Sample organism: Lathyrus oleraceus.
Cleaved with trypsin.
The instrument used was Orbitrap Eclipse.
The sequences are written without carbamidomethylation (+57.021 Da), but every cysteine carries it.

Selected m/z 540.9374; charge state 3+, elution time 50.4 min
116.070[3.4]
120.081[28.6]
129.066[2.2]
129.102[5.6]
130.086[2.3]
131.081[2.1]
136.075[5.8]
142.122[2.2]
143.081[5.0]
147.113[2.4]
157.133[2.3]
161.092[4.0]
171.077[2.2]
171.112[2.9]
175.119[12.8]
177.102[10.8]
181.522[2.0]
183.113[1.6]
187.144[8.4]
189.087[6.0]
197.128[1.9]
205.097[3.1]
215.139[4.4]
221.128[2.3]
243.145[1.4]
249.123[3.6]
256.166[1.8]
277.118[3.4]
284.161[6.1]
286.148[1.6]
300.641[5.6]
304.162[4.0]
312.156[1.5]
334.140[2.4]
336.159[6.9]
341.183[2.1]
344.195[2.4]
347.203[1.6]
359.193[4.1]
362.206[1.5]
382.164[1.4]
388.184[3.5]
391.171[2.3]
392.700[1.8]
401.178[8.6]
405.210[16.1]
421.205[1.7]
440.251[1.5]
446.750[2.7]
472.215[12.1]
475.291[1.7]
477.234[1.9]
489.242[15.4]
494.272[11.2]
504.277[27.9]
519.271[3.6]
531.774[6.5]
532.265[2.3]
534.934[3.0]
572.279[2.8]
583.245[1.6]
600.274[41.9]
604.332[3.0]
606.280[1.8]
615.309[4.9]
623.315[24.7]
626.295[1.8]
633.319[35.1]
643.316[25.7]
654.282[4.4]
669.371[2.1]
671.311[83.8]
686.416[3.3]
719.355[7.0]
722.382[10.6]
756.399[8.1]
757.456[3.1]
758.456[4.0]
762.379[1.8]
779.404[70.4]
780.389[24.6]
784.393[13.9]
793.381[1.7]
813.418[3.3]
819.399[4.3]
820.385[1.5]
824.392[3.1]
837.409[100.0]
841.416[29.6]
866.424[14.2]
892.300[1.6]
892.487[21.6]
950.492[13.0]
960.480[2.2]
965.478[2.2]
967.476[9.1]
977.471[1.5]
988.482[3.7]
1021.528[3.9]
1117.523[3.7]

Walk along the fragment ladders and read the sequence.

The precursor's neutral mass is 1619.790 Da, given m/z 540.9374 and charge 3+.

Start at 19.018 (water plus a proton) and follow the y series from the C-terminus:
y1 175.119: +156.101 = R
y2 304.162: +129.043 = E
y3 405.210: +101.048 = T
y4 504.277: +99.067 = V
y5 633.319: +129.042 = E
y6 780.389: +147.070 = F
y7 837.409: +57.020 = G
y8 950.492: +113.083 = L/I
y9 1021.528: +71.036 = A
Last y -> MH+ (whole peptide): 599.27 = a gap (residues unknown)

The b ions, taken from the N-terminus, build up from a proton (1.007):
b2 286.148: +285.141 = tentatively E + R, or V + W, order unknown
b3 401.178: +115.030 = D
b4 472.215: +71.037 = A
b5 600.274: +128.059 = Q
b6 671.311: +71.037 = A
b7 784.393: +113.082 = L/I
b8 841.416: +57.023 = G
b9 988.482: +147.066 = F
b10 1117.523: +129.041 = E

Sequence with mass gaps: [285.141]DAQALGFEVTER. L is written for L/I.

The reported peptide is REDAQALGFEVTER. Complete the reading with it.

RE weighs 285.144, for the gap of 285.141.
The peptide's calculated mass is 1619.790 Da.

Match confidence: 99%
Fragment assignments:
  120.081 immonium F
  171.112 internal LG
  175.119 y1
  177.102 internal GF-CO
  205.097 internal GF
  249.123 internal FE-CO
  277.118 internal FE
  286.148 b2
  300.641 b5^2+
  304.162 y2
  334.140 internal GFE
  336.159 b6^2+
  388.184 y3-NH3
  392.700 b7^2+
  401.178 b3
  405.210 y3
  472.215 b4
  477.234 internal FEVT
  504.277 y4
  534.934 prec-H2O^3+
  572.279 a5
  583.245 b5-NH3
  600.274 b5
  615.309 y5-H2O
  633.319 y5
  643.316 a6
  654.282 b6-NH3
  671.311 b6
  756.399 a7
  762.379 y6-H2O
  780.389 y6
  784.393 b7
  813.418 a8
  819.399 y7-H2O
  820.385 y7-NH3
  824.392 b8-NH3
  837.409 y7
  841.416 b8
  950.492 y8
  988.482 b9
  1021.528 y9
  1117.523 b10